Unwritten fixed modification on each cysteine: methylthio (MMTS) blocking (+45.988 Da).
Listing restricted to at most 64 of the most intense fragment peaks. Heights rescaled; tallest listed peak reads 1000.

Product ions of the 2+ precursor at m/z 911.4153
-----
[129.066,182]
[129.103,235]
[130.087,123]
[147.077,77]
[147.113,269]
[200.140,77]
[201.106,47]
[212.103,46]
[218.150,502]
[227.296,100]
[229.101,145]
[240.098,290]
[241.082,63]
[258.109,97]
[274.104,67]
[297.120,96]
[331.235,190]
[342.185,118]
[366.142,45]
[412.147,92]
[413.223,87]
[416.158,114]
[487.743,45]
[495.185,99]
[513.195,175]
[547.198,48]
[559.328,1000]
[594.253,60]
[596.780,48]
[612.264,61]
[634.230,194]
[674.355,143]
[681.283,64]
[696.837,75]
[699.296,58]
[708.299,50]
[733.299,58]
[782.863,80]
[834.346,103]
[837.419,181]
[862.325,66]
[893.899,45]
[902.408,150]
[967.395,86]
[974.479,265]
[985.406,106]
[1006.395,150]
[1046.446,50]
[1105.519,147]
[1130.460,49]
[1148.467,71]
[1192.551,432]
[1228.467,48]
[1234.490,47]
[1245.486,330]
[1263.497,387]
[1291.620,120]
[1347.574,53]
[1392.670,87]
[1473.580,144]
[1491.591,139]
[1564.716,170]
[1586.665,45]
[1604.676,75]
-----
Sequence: EQGDTVSMHYDPMIAK
Probability correct: 99%
Mods: none; Chemical formula: C77H120N20O27S2; Precursor error: +4.8 ppm; Explained intensity: 83%; Bond coverage: 12 of 15; Observed mass: 1820.816 Da; Termini: one end was not made by the enzyme; Residues the ladder does not order: E1-Q2, G3-D4, P12-M13
Peak identities:
-----
[129.066,182] <?>
[129.103,235] <y1-H2O>
[130.087,123] <y1-NH3>
[147.077,77] <?>
[147.113,269] <y1>
[200.140,77] <y2-H2O>
[201.106,47] <int PM-CO>
[212.103,46] <?>
[218.150,502] <y2>
[227.296,100] <?>
[229.101,145] <int PM>
[240.098,290] <b2-H2O>
[241.082,63] <b2-NH3>
[258.109,97] <b2>
[274.104,67] <int GDT>
[297.120,96] <b3-H2O>
[331.235,190] <y3>
[342.185,118] <int PMI>
[366.142,45] <?>
[412.147,92] <b4-H2O>
[413.223,87] <int PMIA>
[416.158,114] <int HYD>
[487.743,45] <y8^2+>
[495.185,99] <?>
[513.195,175] <b5-H2O>
[547.198,48] <int MHYD>
[559.328,1000] <y5>
[594.253,60] <?>
[596.780,48] <y10^2+>
[612.264,61] <b6-H2O>
[634.230,194] <?>
[674.355,143] <y6>
[681.283,64] <?>
[696.837,75] <y12^2+>
[699.296,58] <b7-H2O>
[708.299,50] <?>
[733.299,58] <?>
[782.863,80] <y14^2+>
[834.346,103] <?>
[837.419,181] <y7>
[862.325,66] <?>
[893.899,45] <?>
[902.408,150] <p-H2O^2+>
[967.395,86] <b9-H2O>
[974.479,265] <y8>
[985.406,106] <b9>
[1006.395,150] <?>
[1046.446,50] <?>
[1105.519,147] <y9>
[1130.460,49] <b10-H2O>
[1148.467,71] <b10>
[1192.551,432] <y10>
[1228.467,48] <?>
[1234.490,47] <?>
[1245.486,330] <b11-H2O>
[1263.497,387] <b11>
[1291.620,120] <y11>
[1347.574,53] <?>
[1392.670,87] <y12>
[1473.580,144] <b13-H2O>
[1491.591,139] <b13>
[1564.716,170] <y14>
[1586.665,45] <b14-H2O>
[1604.676,75] <b14>
-----

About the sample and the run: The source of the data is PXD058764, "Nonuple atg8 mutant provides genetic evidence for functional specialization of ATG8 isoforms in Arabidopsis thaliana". The analysed material came from Arabidopsis thaliana. Digestion was done with trypsin. The fragmentation method was HCD, and the measurements were made on Orbitrap Exploris 480.